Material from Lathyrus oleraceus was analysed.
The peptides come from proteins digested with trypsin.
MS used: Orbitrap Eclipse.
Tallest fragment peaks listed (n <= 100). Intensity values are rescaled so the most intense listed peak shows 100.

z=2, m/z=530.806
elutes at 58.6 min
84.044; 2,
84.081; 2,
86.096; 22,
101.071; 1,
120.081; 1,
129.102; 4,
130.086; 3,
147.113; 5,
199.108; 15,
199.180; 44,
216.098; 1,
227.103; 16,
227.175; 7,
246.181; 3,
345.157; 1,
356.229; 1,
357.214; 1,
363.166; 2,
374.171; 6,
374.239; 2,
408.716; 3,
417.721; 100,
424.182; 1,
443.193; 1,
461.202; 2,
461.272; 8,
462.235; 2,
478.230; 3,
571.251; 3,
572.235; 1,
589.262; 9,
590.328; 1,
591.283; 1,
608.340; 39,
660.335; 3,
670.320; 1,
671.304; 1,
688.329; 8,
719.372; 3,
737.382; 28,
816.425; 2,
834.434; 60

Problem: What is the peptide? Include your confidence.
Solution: LIPEFSQVK
Confidence: 99%
Alternatives: nothing close

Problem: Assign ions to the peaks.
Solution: [(147.113, "y(1)"), (246.181, "y(2)"), (374.239, "y(3)"), (461.272, "y(4)"), (608.340, "y(5)"), (737.382, "y(6)"), (834.434, "y(7)"), (417.721, "y(7)++"), (227.175, "b(2)"), (129.102, "y(1)-H2O"), (130.086, "y(1)-NH3"), (356.229, "y(3)-H2O"), (357.214, "y(3)-NH3"), (590.328, "y(5)-H2O"), (719.372, "y(6)-H2O"), (816.425, "y(7)-H2O"), (408.716, "y(7)-H2O++"), (199.180, "a(2)"), (199.108, "internal-PE-CO"), (216.098, "internal-SQ"), (227.103, "internal-PE"), (345.157, "internal-FSQ-H2O"), (363.166, "internal-FSQ"), (374.171, "internal-PEF"), (461.202, "internal-PEFS"), (462.235, "internal-FSQV"), (589.262, "internal-PEFSQ"), (688.329, "internal-PEFSQV"), (84.044, "immonium E-H2O"), (84.081, "immonium K-NH3"), (86.096, "immonium L/I"), (101.071, "immonium Q"), (120.081, "immonium F")]

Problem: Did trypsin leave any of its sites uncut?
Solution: No.